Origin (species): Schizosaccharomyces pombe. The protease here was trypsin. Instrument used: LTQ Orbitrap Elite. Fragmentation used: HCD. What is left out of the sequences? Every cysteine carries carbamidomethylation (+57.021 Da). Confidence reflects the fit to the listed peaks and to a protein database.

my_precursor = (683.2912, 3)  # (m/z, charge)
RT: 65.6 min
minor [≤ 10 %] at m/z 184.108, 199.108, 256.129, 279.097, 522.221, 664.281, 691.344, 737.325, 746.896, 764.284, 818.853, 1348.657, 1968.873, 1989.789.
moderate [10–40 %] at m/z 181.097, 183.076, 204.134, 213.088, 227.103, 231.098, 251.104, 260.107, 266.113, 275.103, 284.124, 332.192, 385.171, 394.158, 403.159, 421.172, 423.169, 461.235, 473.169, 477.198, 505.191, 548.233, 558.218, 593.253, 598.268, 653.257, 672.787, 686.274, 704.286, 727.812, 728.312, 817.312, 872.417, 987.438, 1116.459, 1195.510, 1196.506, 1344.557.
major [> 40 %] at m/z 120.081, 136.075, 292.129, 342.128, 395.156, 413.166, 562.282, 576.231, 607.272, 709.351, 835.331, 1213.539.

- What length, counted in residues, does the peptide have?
  Residues: 17.

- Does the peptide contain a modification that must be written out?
  Yes, it has cyclisation to pyroglutamate on the N-terminus.

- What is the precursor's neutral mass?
  With 1.00728 as the proton mass, (m/z − 1.00728) × 3 = 2046.852 Da.

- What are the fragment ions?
  204.13 (y2); 332.19 (y3); 461.24 (y4); 562.28 (y5); 709.35 (y6); 872.42 (y7); 987.44 (y8); 1213.54 (y10); 607.27 (y10 2+); 672.79 (y11 2+); 183.08 (b2); 284.12 (b3); 413.17 (b4); 576.23 (b5); 704.29 (b6); 835.33 (b7); 691.34 (y6-H2O); 1195.51 (y10-H2O); 1196.51 (y10-NH3); 598.27 (y10-H2O 2+); 664.28 (y11-NH3 2+); 727.81 (y12-H2O 2+); 728.31 (y12-NH3 2+); 266.11 (b3-H2O); 395.16 (b4-H2O); 558.22 (b5-H2O); 686.27 (b6-H2O); 817.31 (b7-H2O); 256.13 (a3); 385.17 (a4); 548.23 (a5); 199.11 (int(PE-CO)); 213.09 (int(TE-H2O)); 227.10 (int(PE)); 231.10 (int(TE)); 251.10 (int(DY-CO)); 260.11 (int(QM)); 279.10 (int(DY)); 292.13 (int(YQ)); 342.13 (int(PED)); 394.16 (int(TEY)); 403.16 (int(EYQ-H2O)); 421.17 (int(EYQ)); 423.17 (int(YQM)); 473.17 (int(MPED)); 505.19 (int(PEDY)); 522.22 (int(TEYQ)); 120.08 (imm(F)); 136.08 (imm(Y))

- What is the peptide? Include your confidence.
  (-17.03)-QATEYQMPEDYFTEQGK
Assignment confidence: 0.99
Competing matches: none

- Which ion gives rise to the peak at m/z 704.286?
  The m/z 704.286 peak is b6, meaning the first 6 residues (QATEYQ), charge 1+.

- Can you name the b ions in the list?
  b2, b3, b4, b5, b6 and b7.